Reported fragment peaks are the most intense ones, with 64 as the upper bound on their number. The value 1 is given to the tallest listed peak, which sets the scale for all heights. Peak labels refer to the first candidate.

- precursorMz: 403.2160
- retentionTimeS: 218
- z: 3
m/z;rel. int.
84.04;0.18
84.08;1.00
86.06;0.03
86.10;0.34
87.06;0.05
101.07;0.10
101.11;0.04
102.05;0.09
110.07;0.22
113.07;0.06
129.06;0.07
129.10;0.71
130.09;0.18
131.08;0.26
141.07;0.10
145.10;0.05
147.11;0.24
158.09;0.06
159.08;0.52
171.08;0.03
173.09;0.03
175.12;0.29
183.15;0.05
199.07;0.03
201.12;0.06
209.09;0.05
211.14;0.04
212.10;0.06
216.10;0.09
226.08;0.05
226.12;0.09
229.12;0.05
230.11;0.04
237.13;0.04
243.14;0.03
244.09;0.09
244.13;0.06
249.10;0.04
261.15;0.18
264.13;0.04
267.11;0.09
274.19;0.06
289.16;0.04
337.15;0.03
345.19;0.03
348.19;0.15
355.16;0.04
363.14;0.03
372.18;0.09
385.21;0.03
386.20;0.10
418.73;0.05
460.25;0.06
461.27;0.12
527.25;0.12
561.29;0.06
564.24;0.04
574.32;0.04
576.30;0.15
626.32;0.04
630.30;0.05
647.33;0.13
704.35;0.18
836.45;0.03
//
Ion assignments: 147.11 (y1 +K); 261.15 (y2 +N); 131.08 (y2^2); 527.25 (y4 +HE); 264.13 (y4^2); 626.32 (y5 +V); 418.73 (y7^2 +PL); 243.14 (b2 +KN); 372.18 (b3 +E); 129.10 (y1-18); 130.09 (y1-17); 244.13 (y2-17); 226.12 (b2-17); 113.07 (b2-18^2); 355.16 (b3-17); 101.11 (a1); 84.04 (imm E-18); 84.08 (imm K-17); 86.10 (imm L/I); 87.06 (imm N); 102.05 (imm E); 110.07 (imm H)
Best match: KNEPLVHENK, almost certain, 99%
PTMs: none; Formula: C52H86N16O17; Bond coverage: 6 of 9; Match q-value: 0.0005; Species: Nitrospira moscoviensis
Likely interfering peptide: TGADLSNK (2+, m/z 403.20): 159.08 (b2); 230.11 (b3); 348.19 (y3); 461.27 (y4); 576.30 (y5); 647.33 (y6); 704.35 (y7)

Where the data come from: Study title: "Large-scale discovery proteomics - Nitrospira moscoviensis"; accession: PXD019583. This sample is of Nitrospira moscoviensis origin. Recorded for this sample: run type: fraction series; strain: M-1; genome: NZ_CP011801.1; material: cells; medium: NOB mineral salts medium with nitrite; setting: membrane bioreactor, steady state; extract: soluble protein fraction, high pH reversed-phase fractionated; fraction: high pH fraction 1. Cleaved with trypsin. MS instrument: Q Exactive.